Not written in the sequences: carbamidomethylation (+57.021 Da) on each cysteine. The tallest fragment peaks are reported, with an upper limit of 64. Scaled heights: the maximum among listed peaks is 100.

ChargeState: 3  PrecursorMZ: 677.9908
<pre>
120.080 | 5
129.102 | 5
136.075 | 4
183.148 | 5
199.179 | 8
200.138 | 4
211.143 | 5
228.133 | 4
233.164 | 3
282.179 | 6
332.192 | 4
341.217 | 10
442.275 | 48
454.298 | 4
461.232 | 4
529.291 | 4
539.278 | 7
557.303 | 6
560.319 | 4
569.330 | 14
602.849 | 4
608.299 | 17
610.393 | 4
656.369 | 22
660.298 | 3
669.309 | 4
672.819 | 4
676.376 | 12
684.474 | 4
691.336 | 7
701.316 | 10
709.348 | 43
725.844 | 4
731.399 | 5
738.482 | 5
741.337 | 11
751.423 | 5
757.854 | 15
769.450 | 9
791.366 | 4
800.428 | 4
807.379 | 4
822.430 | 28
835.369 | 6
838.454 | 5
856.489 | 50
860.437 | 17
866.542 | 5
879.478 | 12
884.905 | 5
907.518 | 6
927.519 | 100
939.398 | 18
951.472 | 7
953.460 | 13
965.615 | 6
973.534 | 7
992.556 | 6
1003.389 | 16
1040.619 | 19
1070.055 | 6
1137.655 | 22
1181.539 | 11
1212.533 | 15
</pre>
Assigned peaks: 332.192 is y3 +GQK; 461.232 is y4 +E; 608.299 is y5 +F; 709.348 is y6 +T; 822.430 is y7 +L; 953.460 is y8 +M; 1212.533 is y11 +DGS; 529.291 is b6; 129.102 is y1-H2O; 691.336 is y6-H2O; 120.080 is immonium F; 136.075 is immonium Y
Candidate: AGLSSLYQDGSMLTFEGQK, fairly confident, 90%
Calculated mass: 2030.9619 Da
Backbone bonds with an ion: 8 of 18
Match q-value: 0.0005
Observed mass: 2030.951 Da
Order not shown by the fragments: A1-L6, Y7-Q8, D9-S11, G17-K19
Another precursor seems to contribute: FAPLASIVDPAVR (2+, m/z 678.38): 442.275 is y4; 557.303 is y5; 656.369 is y6; 769.450 is y7; 856.489 is y8; 927.519 is y9; 1137.655 is y11

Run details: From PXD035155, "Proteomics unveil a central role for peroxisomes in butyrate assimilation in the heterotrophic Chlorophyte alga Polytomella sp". Taxon: Polytomella sp. SAG 198.80. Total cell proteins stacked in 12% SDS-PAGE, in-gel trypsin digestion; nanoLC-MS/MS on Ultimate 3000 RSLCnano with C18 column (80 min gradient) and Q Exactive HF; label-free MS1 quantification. Conditions of this sample: strain: SAG 198.80; material: cells; medium: HAP medium with acetate (1 gC/L); time: exponential growth phase. Digestion was done with trypsin. Run on Q Exactive HF.